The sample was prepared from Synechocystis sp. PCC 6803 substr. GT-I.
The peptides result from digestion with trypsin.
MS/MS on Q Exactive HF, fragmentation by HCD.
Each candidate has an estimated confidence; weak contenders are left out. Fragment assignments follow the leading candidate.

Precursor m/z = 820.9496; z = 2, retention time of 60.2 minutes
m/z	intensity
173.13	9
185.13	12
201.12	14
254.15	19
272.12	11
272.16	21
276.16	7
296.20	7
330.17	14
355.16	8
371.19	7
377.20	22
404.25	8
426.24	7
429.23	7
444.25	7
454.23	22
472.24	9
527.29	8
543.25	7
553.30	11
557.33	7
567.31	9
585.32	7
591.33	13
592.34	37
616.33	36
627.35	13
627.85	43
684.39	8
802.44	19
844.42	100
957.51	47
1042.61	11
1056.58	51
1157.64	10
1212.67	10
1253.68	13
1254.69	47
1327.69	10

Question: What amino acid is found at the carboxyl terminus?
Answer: Lysine, written K.

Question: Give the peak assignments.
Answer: 404.25 -> y4 | 616.33 -> y6 | 844.42 -> y8 | 957.51 -> y9 | 1056.58 -> y10 | 1212.67 -> y12 | 1327.69 -> y13 | 201.12 -> b2 | 429.23 -> b4 | 585.32 -> b6 | 684.39 -> b7 | 296.20 -> b3-H2O | 567.31 -> b6-H2O | 173.13 -> a2 | 557.33 -> a6 | 272.12 -> DGV internal | 371.19 -> DGVV internal

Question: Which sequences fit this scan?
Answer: {"LSLDGVVLPMPDSVAK": "99%"}

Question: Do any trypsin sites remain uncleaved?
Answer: No missed sites.

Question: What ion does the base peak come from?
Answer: You are looking at y8 at m/z 844.42, which corresponds to the last 8 residues (PMPDSVAK), charge 1+.

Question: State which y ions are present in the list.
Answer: y4, y6, y8, y9, y10, y12 and y13.